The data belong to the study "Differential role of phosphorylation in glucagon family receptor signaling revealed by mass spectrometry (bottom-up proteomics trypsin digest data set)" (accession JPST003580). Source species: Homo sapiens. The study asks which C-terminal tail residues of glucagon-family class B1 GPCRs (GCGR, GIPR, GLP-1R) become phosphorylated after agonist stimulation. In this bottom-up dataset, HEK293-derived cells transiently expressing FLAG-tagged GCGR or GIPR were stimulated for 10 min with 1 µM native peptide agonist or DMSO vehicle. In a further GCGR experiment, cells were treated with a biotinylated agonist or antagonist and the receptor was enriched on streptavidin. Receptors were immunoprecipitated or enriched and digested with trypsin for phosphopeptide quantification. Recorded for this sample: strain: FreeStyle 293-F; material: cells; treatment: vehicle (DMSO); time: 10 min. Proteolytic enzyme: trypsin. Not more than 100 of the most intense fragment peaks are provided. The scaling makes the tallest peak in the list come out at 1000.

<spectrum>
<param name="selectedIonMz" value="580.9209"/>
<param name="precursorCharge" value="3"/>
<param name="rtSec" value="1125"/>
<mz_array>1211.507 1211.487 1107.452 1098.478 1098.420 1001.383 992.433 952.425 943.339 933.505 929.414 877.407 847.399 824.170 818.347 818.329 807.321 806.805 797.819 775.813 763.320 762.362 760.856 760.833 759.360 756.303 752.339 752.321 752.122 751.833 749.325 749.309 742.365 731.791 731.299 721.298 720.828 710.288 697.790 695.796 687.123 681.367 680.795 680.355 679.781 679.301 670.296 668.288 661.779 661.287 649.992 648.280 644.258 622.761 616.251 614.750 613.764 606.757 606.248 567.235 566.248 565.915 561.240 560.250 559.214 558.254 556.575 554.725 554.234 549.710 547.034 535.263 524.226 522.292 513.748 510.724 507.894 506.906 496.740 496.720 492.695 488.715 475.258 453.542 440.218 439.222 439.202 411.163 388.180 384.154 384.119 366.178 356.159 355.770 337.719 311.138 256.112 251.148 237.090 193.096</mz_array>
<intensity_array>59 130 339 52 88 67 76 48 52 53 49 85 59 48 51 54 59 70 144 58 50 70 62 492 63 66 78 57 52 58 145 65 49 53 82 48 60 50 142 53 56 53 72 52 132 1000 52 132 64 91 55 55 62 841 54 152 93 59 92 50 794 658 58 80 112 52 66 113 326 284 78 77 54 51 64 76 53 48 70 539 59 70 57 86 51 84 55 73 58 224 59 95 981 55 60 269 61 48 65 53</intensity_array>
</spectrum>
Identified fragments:
- 721.30: y(7)+
- 877.41: y(8)+
- 439.20: y(8)++
- 992.43: y(9)+
- 496.72: y(9)++
- 1107.45: y(10)+
- 554.23: y(10)++
- 622.76: y(11)++
- 679.30: y(12)++
- 760.83: y(13)++
- 384.15: b(2)+
- 749.33: b(5)+
- 510.72: b(7)++
- 668.29: b(10)++
- 797.82: b(13)++
- 388.18: y(4)-H2O+
- 613.76: y(11)-H2O++
- 670.30: y(12)-H2O++
- 751.83: y(13)-H2O++
- 752.32: y(13)-NH3++
- 566.25: b(8)-H2O++
- 731.30: b(12)-H2O++
- 731.79: b(12)-NH3++
- 193.10: a(1)+
- 356.16: a(2)+
- 251.15: int. LH
- 366.18: int. LHD
- 752.34: y(13)-H2O++ M+1
Match: (cam)-YYLHDDREGEGSDK
Certainty: 80%
Also possible: another sequence or form - 20%